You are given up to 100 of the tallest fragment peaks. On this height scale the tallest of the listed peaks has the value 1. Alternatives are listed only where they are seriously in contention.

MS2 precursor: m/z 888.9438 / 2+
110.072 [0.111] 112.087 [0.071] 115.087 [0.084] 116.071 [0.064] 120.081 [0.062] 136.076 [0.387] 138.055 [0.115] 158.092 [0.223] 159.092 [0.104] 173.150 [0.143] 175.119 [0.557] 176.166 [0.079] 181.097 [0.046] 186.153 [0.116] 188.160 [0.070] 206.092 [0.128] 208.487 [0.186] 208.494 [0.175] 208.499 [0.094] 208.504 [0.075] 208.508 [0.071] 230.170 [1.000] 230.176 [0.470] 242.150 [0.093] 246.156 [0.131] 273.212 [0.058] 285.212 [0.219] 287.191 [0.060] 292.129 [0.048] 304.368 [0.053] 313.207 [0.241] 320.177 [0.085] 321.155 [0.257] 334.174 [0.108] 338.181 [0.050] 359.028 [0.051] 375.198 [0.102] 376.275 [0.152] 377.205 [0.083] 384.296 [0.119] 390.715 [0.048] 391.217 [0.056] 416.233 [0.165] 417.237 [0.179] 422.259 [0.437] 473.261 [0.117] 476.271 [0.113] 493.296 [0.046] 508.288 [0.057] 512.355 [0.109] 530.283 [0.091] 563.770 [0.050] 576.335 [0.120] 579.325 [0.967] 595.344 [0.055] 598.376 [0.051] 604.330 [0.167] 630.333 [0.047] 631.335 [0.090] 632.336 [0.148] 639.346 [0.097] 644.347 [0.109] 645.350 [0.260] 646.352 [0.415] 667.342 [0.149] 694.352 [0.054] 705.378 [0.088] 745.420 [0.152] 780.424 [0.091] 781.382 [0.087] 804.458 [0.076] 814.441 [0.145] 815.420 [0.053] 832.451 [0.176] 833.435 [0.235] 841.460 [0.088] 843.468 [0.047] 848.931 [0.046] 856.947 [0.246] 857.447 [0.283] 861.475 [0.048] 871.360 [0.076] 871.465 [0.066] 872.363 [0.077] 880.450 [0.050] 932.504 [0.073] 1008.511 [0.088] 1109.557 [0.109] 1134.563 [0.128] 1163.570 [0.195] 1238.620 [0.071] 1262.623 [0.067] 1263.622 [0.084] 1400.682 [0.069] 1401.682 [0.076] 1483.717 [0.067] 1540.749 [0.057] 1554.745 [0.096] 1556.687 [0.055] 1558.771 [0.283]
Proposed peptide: (tmt)-M(ox)YQTQVSDAGLYR (prob. 0.99)
Modified residues: a TMT 6/10/11-plex tag on the N-terminus and oxidation on M1 | Elemental formula: C74[13C]4H122N19[15N]O25S | Precursor mass error: +0.9 ppm | Explained intensity: 41% | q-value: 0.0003 | Protein match: Prostaglandin F2 receptor negative regulator (PTGFRN, Q9P2B2) | Residues: 642-654 | Precursor neutral mass: 1775.873 Da
Fragment assignments:
175.12	y(1)
338.18	y(2)
508.29	y(4)
579.33	y(5)
694.35	y(6)
781.38	y(7)
880.45	y(8)
1008.51	y(9)
1109.56	y(10)
1400.68	y(12)
377.21	b(1)
158.09	y(1)-NH3
321.16	y(2)-NH3
476.27	b(2)-CH4SO
604.33	b(3)-CH4SO
705.38	b(4)-CH4SO
833.44	b(5)-CH4SO
932.50	b(6)-CH4SO
1134.56	b(8)-CH4SO
1262.62	b(10)-CH4SO
856.95	p-CH4SO++
242.15	int AGL
334.17	int GLY
112.09	imm. R-NH3
136.08	imm. Y
230.17	tag ion
857.45	p-CH4SO++ 13C
1263.62	b(10)-CH4SO 13C
1401.68	y(12) 13C

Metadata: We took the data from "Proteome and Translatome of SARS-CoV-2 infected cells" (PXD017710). The sample material stems from Homo sapiens. Sample details: run type: fraction series; material: cells; fraction: 3. Protein cleavage by trypsin. Measured on Q Exactive HF (HCD).